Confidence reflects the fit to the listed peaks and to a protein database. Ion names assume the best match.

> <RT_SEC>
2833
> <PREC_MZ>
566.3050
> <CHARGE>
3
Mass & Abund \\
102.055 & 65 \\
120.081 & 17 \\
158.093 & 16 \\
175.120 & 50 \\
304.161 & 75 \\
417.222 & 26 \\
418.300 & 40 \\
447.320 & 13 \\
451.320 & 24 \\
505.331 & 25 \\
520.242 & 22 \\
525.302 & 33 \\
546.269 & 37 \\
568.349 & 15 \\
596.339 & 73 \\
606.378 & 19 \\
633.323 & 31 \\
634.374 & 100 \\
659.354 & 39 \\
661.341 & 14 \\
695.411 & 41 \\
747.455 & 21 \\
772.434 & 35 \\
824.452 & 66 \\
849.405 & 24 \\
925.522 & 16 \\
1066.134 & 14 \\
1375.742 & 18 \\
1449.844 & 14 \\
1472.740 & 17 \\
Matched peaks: 102.055 = imm(E), 158.093 = y1-17, 175.120 = y1, 304.161 = y2, 418.300 = b1, 505.331 = b2, 520.242 = y4, 606.378 = a3, 633.323 = y5, 634.374 = b3, 747.455 = b4, 849.405 = y7, 1375.742 = b10-18
Candidate peptides:
1) [TMTpro]-ISELTSELTDER (0.99)
Mods: a TMTpro tag on the N-terminus
Mass error: +4.7 ppm
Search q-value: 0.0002
Source protein: Unconventional myosin-XVIIIa (Myo18a, Q9JMH9)
Organism: Mus musculus
Neutral mass: 1695.893 Da
Order taken from the database: S6-E7, T9-D10

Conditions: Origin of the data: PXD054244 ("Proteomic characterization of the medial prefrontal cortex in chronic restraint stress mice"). organism=Mus musculus. Sample details: material: medial prefrontal cortex. The proteins were cleaved with trypsin. The mass spectrometer was Orbitrap Fusion Lumos.